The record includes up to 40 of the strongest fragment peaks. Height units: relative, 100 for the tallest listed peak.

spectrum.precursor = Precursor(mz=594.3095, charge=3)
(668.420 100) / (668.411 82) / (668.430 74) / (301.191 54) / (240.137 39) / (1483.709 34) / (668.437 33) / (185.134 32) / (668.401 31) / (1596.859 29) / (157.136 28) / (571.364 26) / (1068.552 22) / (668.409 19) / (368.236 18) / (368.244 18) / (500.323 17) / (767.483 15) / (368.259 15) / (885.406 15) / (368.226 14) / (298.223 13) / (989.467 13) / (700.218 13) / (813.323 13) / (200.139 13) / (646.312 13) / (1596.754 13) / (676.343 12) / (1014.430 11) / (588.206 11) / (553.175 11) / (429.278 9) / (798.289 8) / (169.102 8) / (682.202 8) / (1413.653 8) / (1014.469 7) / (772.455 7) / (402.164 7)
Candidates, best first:
#1 ALLADNDGDEVPAAKPGK, high
Modified residues: none
Chemical formula: C76H125N21O28
Monoisotopic mass: 1779.9003 Da
Precursor mass error: +3.6 ppm
Backbone bonds with an ion: 10 of 17
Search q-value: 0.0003
From protein: Uncharacterized protein (LOC100501901, A0A1D6JL93)
Organism: Zea mays
Residues the ladder does not order: A1-L2, A4-D7, G8-D9, P16-K18
Ions assigned: a2 157.136; b2 185.134; PAA internal 240.137; b3 298.223; y3 301.191; PAAK internal 368.236; y4 429.278; y5 500.323; y6 571.364; y7 668.409; y8 767.483; b9 885.406; b10 1014.430; y11 1068.552; y15 1483.709; y16 1596.754

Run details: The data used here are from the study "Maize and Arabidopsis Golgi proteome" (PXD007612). Species listed for the study: Arabidopsis thaliana and Zea mays. enzyme=trypsin. Instrument: TripleTOF 5600.